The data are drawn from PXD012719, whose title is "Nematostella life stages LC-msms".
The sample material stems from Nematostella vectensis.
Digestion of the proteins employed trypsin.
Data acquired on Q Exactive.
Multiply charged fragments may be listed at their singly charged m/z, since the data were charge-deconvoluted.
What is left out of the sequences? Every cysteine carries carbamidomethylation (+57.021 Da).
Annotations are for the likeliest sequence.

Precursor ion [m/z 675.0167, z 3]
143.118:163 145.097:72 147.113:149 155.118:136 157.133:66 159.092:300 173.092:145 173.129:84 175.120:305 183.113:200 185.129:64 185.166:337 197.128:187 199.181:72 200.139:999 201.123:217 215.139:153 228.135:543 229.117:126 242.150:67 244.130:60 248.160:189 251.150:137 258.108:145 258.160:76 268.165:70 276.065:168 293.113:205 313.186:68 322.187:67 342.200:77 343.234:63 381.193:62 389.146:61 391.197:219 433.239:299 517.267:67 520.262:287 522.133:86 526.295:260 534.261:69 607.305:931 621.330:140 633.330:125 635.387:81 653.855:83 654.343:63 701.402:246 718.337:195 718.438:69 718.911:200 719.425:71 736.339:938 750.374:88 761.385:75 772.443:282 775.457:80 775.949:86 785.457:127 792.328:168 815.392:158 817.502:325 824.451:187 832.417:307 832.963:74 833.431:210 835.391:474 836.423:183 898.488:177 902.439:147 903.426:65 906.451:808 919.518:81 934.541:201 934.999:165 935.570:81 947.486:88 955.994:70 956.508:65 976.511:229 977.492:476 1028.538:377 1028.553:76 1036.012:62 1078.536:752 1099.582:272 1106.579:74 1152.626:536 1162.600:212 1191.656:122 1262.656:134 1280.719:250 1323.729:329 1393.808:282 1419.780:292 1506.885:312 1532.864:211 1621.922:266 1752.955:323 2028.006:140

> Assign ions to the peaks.
147.113 y1
200.139 a2
228.135 b2
242.150 AAV internal
244.130 TAA internal
248.160 y2
313.186 LQA internal
391.197 b3
433.239 y4
607.305 y6
633.330 b5
718.337 y7-H2O
736.339 y7
761.385 b6
815.392 b7-NH3
832.417 b7
906.451 y9
977.492 y10
1028.538 b9-H2O
1078.536 y11
1099.582 b10-H2O
1262.656 y13

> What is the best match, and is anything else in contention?
NLYELQAITAAVESSGQTK (0.99)

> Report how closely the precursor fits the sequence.
That is an error of +0.7 ppm, since the calculated m/z is 675.0163.